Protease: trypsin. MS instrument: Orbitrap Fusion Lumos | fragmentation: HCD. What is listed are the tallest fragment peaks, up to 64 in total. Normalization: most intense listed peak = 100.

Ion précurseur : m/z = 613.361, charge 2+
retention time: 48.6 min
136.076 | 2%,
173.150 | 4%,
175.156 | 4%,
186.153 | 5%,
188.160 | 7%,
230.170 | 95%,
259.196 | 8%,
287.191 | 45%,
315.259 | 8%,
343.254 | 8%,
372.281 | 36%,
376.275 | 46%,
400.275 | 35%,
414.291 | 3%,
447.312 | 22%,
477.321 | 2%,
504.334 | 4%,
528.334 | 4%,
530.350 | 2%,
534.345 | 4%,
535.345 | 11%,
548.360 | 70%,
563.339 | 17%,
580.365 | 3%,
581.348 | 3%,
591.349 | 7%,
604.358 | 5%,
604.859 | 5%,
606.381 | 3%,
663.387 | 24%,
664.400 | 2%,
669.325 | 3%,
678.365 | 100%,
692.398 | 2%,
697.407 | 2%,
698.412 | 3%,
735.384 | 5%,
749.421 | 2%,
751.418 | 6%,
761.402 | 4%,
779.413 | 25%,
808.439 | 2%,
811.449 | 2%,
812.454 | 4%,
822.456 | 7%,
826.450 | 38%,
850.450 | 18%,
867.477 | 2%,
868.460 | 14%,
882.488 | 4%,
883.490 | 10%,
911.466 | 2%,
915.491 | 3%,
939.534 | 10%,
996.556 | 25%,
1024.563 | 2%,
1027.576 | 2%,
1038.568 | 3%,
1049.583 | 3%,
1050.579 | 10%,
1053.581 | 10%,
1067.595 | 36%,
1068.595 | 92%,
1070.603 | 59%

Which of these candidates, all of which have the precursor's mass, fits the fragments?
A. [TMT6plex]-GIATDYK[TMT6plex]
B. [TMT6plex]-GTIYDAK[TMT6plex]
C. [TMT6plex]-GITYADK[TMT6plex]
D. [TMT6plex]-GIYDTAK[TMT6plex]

Option D. The matched b and y ions number 6 for A, 6 for B, 6 for C and 12 for D.

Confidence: confident, 99%
Labelled peaks:
  136.076 imm Y
  230.170 tag ion
  259.196 a1
  287.191 b1
  372.281 a2
  376.275 y1
  400.275 b2
  447.312 y2
  530.350 y3-H2O
  535.345 a3
  548.360 y3
  563.339 b3
  604.358 precursor-H2O++
  604.859 precursor-H2O++ iso1
  663.387 y4
  678.365 b4
  751.418 a5
  761.402 b5-H2O
  779.413 b5
  808.439 y5-H2O
  822.456 a6
  826.450 y5
  850.450 b6
  939.534 y6